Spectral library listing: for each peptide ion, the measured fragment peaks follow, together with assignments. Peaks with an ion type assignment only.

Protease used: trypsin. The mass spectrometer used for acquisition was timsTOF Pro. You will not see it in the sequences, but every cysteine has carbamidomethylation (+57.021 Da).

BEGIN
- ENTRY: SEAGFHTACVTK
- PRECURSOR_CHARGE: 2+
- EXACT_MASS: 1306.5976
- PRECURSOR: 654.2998
       m/z       相対強度         帰属
   230.146         99     y2-H2O
   248.156        118         y2
   347.225        255         y3
   399.693        125   y7-H2O^2
   507.262        106         y4
   510.744        101       y9^2
   537.256         94  y10-H2O^2
   546.262        547      y10^2
   578.297        216         y5
   581.240        134      b11^2
   602.282        269  y11-NH3^2
   629.266        164         b6
   645.304         99 precursor-H2O^2
   679.337        999         y6
   730.317        123         b7
   801.344        494         b8
   816.395        815         y7
   946.428        155     y8-NH3
   961.372        321         b9
   963.454        148         y8
  1020.474        108         y9
END
Confidence: very strong